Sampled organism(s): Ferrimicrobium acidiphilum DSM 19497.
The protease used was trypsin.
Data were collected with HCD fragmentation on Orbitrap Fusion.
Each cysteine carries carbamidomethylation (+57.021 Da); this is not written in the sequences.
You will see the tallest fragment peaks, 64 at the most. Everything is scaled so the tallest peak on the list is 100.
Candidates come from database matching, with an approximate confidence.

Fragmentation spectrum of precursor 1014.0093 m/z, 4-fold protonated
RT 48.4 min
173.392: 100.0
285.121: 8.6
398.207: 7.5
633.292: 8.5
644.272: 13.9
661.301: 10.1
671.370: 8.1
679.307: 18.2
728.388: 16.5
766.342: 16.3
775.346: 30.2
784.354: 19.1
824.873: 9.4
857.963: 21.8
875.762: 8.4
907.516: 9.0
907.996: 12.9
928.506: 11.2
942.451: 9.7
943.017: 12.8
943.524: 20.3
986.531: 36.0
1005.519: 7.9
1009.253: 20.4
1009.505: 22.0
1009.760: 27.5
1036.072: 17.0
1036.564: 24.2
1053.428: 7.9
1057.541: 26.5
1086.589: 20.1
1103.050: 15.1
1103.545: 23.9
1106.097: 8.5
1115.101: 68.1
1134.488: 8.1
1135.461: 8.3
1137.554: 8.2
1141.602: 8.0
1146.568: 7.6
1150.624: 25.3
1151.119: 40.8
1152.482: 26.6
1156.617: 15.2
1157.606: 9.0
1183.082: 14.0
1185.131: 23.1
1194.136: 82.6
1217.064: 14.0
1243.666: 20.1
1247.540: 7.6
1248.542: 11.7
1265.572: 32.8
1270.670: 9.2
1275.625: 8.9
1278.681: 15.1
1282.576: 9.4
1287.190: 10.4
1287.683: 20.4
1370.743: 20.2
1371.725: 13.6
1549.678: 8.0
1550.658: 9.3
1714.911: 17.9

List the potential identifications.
{"QYSNSVSN(deam)GDVISQSVSAGTVSAVGTSVTLVESLGPHYVR": "90%"}

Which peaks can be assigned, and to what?
671.370	y5+
728.388	y6+
928.506	y8+
1057.541	y9+
1156.617	y10+
1370.743	y12+
1714.911	y16+
857.963	y16++
943.017	y18++
986.531	y19++
1036.072	y20++
1086.589	y21++
1115.101	y22++
1150.624	y23++
1194.136	y24++
1243.666	y25++
1287.190	y26++
679.307	b6+
766.342	b7+
1053.428	b10+
1152.482	b11+
1265.572	b12+
1106.097	y22-H2O++
1141.602	y23-H2O++
1185.131	y24-H2O++
1278.681	y26-NH3++
661.301	b6-H2O+
1134.488	b11-H2O+
1135.461	b11-NH3+
1247.540	b12-H2O+
1248.542	b12-NH3+
1549.678	b15-H2O+
1550.658	b15-NH3+
1009.505	parent-H2O++++
1009.760	parent-NH3++++
943.524	y18++ 13C
1151.119	y23++ 13C
1287.683	y26++ 13C